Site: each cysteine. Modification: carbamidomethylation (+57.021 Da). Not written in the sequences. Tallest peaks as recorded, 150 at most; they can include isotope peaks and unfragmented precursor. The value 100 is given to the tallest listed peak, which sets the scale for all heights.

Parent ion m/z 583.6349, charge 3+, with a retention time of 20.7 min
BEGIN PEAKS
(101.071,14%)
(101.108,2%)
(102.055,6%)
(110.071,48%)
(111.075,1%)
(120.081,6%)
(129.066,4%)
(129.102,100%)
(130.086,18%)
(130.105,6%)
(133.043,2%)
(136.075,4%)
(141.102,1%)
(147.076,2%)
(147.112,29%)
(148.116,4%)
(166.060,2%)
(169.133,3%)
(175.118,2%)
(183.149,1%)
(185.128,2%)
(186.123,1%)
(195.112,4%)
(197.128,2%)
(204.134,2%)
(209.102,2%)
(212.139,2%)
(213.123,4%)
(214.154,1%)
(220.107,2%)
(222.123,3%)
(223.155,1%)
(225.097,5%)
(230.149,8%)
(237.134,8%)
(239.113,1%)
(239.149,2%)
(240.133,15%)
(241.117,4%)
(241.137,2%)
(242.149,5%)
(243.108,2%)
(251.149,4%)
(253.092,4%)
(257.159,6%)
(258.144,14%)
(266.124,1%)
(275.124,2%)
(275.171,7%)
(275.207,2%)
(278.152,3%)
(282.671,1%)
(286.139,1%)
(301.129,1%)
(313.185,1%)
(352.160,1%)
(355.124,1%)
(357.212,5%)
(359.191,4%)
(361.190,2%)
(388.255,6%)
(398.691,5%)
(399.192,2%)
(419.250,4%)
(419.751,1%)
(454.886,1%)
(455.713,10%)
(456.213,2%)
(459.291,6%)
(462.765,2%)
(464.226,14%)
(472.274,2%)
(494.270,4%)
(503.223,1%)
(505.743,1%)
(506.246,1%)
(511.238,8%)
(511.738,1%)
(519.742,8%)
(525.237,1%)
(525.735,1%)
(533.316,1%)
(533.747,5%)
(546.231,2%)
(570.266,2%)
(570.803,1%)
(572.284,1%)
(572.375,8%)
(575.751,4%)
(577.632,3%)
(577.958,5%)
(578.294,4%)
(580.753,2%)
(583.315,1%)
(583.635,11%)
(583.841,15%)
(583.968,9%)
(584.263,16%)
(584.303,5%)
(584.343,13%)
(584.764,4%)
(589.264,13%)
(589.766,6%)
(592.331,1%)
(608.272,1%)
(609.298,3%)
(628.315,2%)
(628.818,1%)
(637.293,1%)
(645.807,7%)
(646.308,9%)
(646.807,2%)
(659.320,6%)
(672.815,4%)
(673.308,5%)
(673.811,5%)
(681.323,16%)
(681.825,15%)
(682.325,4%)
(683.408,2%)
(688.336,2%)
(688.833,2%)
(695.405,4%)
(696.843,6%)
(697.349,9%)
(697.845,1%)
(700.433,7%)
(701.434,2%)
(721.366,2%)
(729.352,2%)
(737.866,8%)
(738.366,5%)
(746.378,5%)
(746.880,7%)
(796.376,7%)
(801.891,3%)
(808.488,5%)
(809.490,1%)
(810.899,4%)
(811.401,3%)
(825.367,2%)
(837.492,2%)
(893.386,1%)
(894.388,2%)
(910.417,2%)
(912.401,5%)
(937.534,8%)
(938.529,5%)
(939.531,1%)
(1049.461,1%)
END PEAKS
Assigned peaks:
101.07	imm(Q)
101.11	a1
102.06	imm(E)
110.07	imm(H)
111.08	imm(H) isotope
129.10	y1-H2O
130.09	y1-NH3
130.11	y1-H2O isotope
147.11	y1
148.12	y1 isotope
185.13	LA internal
214.15	QL-CO internal
225.10	SH internal
230.15	y4++
237.13	VH internal
240.13	b2-H2O
241.12	b2-NH3
241.14	b2-H2O isotope
242.15	QL internal
253.09	HD internal
257.16	y2-H2O
258.14	b2
266.12	HQ internal
275.17	y2
313.19	QLA internal
352.16	VHD internal
357.21	b3
388.26	y3
419.25	y7++
419.75	y7++ isotope
459.29	y4
462.77	y8++
494.27	b4
525.24	b9++
525.74	b9++ isotope
570.80	y10++
572.38	y5
577.63	precursor-H2O+++
577.96	precursor-NH3+++
578.29	precursor-NH3+++ isotope
580.75	b10-NH3++
583.64	precursor+++
583.97	precursor+++ isotope
584.30	precursor+++ 2nd isotope
589.26	b10++
589.77	b10++ isotope
609.30	b5
628.32	y11++
628.82	y11++ isotope
637.29	b11-NH3++
645.81	b11++
646.31	b11++ isotope
646.81	b11++ 2nd isotope
672.82	b12-NH3++
681.32	b12++
681.83	b12++ isotope
682.33	b12++ 2nd isotope
683.41	y6-NH3
688.34	y12-NH3++
688.83	y12-NH3++ isotope
696.84	y12++
697.35	y12++ isotope
697.85	y12++ 2nd isotope
700.43	y6
701.43	y6 isotope
729.35	b13-NH3++
737.87	b13++
738.37	b13++ isotope
746.38	y13++
746.88	y13++ isotope
801.89	b14++
810.90	y14++
811.40	y14++ isotope
825.37	b7
837.49	y7
894.39	b8-H2O
912.40	b8
1049.46	b9
Proposed peptide: KEVHDSESHQLALQK
Posterior probability: 99%
PTMs: none | Chemical formula: C74H121N23O26 | Calculated monoisotopic mass: 1747.8853 Da | Error: -1.4 ppm | Intensity explained: 68% | From protein: Serine/threonine-protein kinase MRCK beta (CDC42BPB, Q9Y5S2) | Species: Homo sapiens

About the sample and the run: Organism: Homo sapiens. The sample: method: strong cation exchange fractionation; extract: strong cation exchange peptide fraction; fraction: SCX fraction X. Digestion: trypsin. Peptides were fragmented with HCD.